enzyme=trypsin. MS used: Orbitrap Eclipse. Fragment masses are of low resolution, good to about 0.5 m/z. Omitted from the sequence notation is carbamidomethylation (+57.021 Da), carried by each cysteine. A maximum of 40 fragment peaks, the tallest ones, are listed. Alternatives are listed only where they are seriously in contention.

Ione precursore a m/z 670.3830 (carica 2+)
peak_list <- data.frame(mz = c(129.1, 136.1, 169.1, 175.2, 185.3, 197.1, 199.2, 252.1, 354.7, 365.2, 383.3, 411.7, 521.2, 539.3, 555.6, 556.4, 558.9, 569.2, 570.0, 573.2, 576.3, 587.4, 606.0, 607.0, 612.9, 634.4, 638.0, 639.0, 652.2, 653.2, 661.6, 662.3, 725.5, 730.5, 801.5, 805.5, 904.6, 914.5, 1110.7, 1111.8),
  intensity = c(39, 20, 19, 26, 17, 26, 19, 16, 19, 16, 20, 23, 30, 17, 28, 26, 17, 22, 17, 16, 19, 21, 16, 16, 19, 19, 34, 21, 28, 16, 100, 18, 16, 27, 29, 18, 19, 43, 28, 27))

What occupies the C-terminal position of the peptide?
R (arginine).

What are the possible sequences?
* KTPVLAPSEELR (0.99)

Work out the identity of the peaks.
175.2 y1, 730.5 y6, 801.5 y7, 914.5 y8, 1110.7 y10, 539.3 b5, 661.6 p-18^2+

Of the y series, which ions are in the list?
y1, y6, y7, y8 and y10.